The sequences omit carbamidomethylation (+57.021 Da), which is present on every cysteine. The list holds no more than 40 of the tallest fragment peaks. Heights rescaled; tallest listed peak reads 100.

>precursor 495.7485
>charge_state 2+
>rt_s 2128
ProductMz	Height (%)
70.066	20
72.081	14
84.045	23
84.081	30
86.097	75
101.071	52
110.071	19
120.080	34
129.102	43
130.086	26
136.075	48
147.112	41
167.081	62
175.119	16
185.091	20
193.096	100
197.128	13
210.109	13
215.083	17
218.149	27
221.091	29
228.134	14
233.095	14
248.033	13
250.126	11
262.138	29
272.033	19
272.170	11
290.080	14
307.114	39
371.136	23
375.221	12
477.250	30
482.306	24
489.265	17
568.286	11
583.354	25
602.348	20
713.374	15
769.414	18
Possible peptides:
1. EMQLNLDK | firm, 99%
Theoretical neutral mass: 989.4852 Da
Intensity explained: 39%
Cleavages seen: 5 of 7
Protein: Periplasmic heavy metal sensor (NITMOv2_3763, A0A0K2GH25)
Protein positions: 84-91
Measured neutral mass: 989.482 Da
Peak assignments:
- 147.112: y1
- 262.138: y2
- 375.221: y3
- 489.265: y4
- 602.348: y5
- 129.102: y1-H2O
- 130.086: y1-NH3
- 713.374: y6-NH3
- 371.136: b3-H2O
- 233.095: a2
- 84.045: imm. E-H2O
- 84.081: imm. K-NH3
- 86.097: imm. L/I
- 101.071: imm. Q

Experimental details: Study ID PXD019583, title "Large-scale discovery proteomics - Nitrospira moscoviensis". Taxonomy: Nitrospira moscoviensis. Recorded for this sample: run type: fraction series; strain: M-1; genome: NZ_CP011801.1; material: cells; medium: NOB mineral salts medium with nitrite; setting: membrane bioreactor, steady state; extract: soluble protein fraction, high pH reversed-phase fractionated; fraction: high pH fraction 8. Protease: trypsin. Note that the instrument was Q Exactive.